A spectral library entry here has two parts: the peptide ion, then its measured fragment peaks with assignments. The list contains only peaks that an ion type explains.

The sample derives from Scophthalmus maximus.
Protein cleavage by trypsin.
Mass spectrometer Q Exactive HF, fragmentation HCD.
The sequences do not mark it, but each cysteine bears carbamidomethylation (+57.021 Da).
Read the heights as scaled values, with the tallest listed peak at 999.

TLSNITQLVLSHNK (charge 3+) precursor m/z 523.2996
m/z=1152.672, I=44, label=y10
m/z=1039.587, I=233, label=y9
m/z=938.538, I=88, label=y8
m/z=921.513, I=81, label=y8-NH3
m/z=810.483, I=156, label=y7
m/z=740.387, I=42, label=b7-H2O
m/z=697.399, I=230, label=y6
m/z=677.379, I=237, label=y12++
m/z=598.330, I=287, label=y5
m/z=576.839, I=54, label=y10++
m/z=529.297, I=32, label=b5
m/z=520.299, I=64, label=y9++
m/z=485.247, I=189, label=y4
m/z=461.260, I=38, label=y8-NH3++
m/z=428.251, I=152, label=internal LSNI
m/z=416.214, I=61, label=b4
m/z=343.199, I=44, label=internal ITQ
m/z=315.167, I=81, label=internal LSN
m/z=261.157, I=61, label=y2
m/z=215.139, I=249, label=b2
m/z=197.129, I=30, label=b2-H2O
m/z=187.144, I=999, label=a2
m/z=147.113, I=133, label=y1
m/z=130.086, I=55, label=y1-NH3
m/z=129.102, I=99, label=y1-H2O
m/z=110.071, I=73, label=Imm-H
Confidence: 0.99

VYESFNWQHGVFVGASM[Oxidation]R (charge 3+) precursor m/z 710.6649
m/z=1204.584, I=78, label=y11
m/z=1140.595, I=57, label=y11-CH4SO
m/z=1076.530, I=196, label=y10
m/z=1015.964, I=228, label=y17++
m/z=1012.532, I=133, label=y10-CH4SO
m/z=983.963, I=101, label=y17-CH4SO++
m/z=939.475, I=228, label=y9
m/z=934.431, I=603, label=y16++
m/z=925.926, I=170, label=y16-NH3++
m/z=925.424, I=136, label=y16-H2O++
m/z=902.432, I=287, label=y16-CH4SO++
m/z=882.458, I=41, label=y8
m/z=875.475, I=138, label=y9-CH4SO
m/z=869.910, I=427, label=y15++
m/z=837.911, I=196, label=y15-CH4SO++
m/z=826.389, I=119, label=y14++
m/z=783.381, I=195, label=y7
m/z=752.859, I=133, label=y13++
m/z=720.857, I=46, label=y13-CH4SO++
m/z=719.386, I=111, label=y7-CH4SO
m/z=695.837, I=90, label=y12++
m/z=636.317, I=133, label=y6
m/z=572.319, I=42, label=y6-CH4SO
m/z=538.768, I=67, label=y10++
m/z=537.244, I=245, label=y5
m/z=506.773, I=29, label=y10-CH4SO++
m/z=473.248, I=104, label=y5-CH4SO
m/z=409.189, I=39, label=y3
m/z=392.181, I=56, label=b3
m/z=349.153, I=30, label=internal SFN
m/z=293.113, I=108, label=internal YE
m/z=265.118, I=76, label=internal YE-CO
m/z=263.139, I=389, label=b2
m/z=235.144, I=999, label=a2
m/z=175.119, I=60, label=y1
m/z=159.092, I=53, label=Imm-W
m/z=136.076, I=866, label=Imm-Y
m/z=120.081, I=310, label=Imm-F
m/z=110.071, I=49, label=Imm-H
Confidence: 0.99

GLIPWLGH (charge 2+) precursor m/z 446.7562
m/z=722.398, I=57, label=y6
m/z=609.314, I=999, label=y5
m/z=512.261, I=164, label=y4
m/z=454.245, I=139, label=internal PWLG
m/z=397.223, I=108, label=internal IPW
m/z=361.703, I=63, label=y6++
m/z=326.183, I=372, label=y3
m/z=305.161, I=692, label=y5++
m/z=284.197, I=79, label=b3
m/z=284.139, I=281, label=internal PW
m/z=256.145, I=134, label=internal PW-CO
m/z=213.099, I=400, label=y2
m/z=195.089, I=24, label=y2-H2O
m/z=171.113, I=313, label=b2
m/z=156.077, I=270, label=y1
m/z=143.118, I=317, label=a2
m/z=110.071, I=56, label=Imm-H
Confidence: 0.99

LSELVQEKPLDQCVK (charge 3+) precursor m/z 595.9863
m/z=1244.629, I=111, label=y10
m/z=1227.627, I=93, label=y10-H2O iso1
m/z=1226.614, I=74, label=y10-H2O
m/z=1116.575, I=152, label=y9
m/z=987.530, I=232, label=y8
m/z=859.438, I=999, label=y7
m/z=842.413, I=97, label=y7-NH3
m/z=836.933, I=963, label=y14++
m/z=793.417, I=519, label=y13++
m/z=784.903, I=118, label=y13-NH3++
m/z=784.416, I=132, label=y13-H2O++
m/z=728.893, I=338, label=y12++
m/z=672.355, I=467, label=y11++
m/z=622.822, I=184, label=y10++
m/z=614.313, I=402, label=y10-NH3++
m/z=613.817, I=264, label=y10-H2O++
m/z=534.272, I=234, label=y4
m/z=517.242, I=61, label=y4-NH3
m/z=494.270, I=115, label=y8++
m/z=430.227, I=62, label=y7++
m/z=429.236, I=141, label=internal SELV
m/z=357.180, I=71, label=internal VQE
m/z=341.220, I=97, label=internal LVQ
m/z=330.167, I=363, label=b3
m/z=312.157, I=183, label=b3-H2O
m/z=243.135, I=139, label=internal EL
m/z=228.135, I=180, label=internal VQ
m/z=217.081, I=151, label=internal SE
m/z=215.139, I=103, label=internal EL-CO
m/z=201.123, I=379, label=b2
m/z=199.073, I=56, label=internal SE-H2O
m/z=189.087, I=76, label=internal SE-CO
m/z=183.113, I=176, label=b2-H2O
m/z=173.128, I=434, label=a2
m/z=147.113, I=220, label=y1
m/z=130.087, I=121, label=y1-NH3
m/z=129.102, I=618, label=y1-H2O
Confidence: 0.99

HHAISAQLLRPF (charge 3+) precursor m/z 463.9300
m/z=773.465, I=360, label=y6
m/z=756.439, I=515, label=y6-NH3
m/z=745.376, I=362, label=b7
m/z=645.407, I=999, label=y5
m/z=617.314, I=342, label=b6
m/z=599.304, I=167, label=b6-H2O
m/z=546.280, I=254, label=b5
m/z=532.325, I=958, label=y4
m/z=528.263, I=317, label=b5-H2O
m/z=459.248, I=255, label=b4
m/z=419.237, I=196, label=y3
m/z=383.277, I=109, label=internal LLR
m/z=373.191, I=136, label=b7++
m/z=346.162, I=261, label=b3
m/z=328.152, I=200, label=b3-H2O
m/z=309.163, I=162, label=b6++
m/z=300.156, I=201, label=b6-H2O++
m/z=275.125, I=335, label=b2
m/z=273.644, I=200, label=b5++
m/z=264.638, I=322, label=b5-H2O++
m/z=263.139, I=397, label=y2
m/z=120.081, I=141, label=Imm-F
m/z=112.087, I=65, label=Imm-R-NH3
m/z=110.072, I=135, label=Imm-H
Confidence: 0.99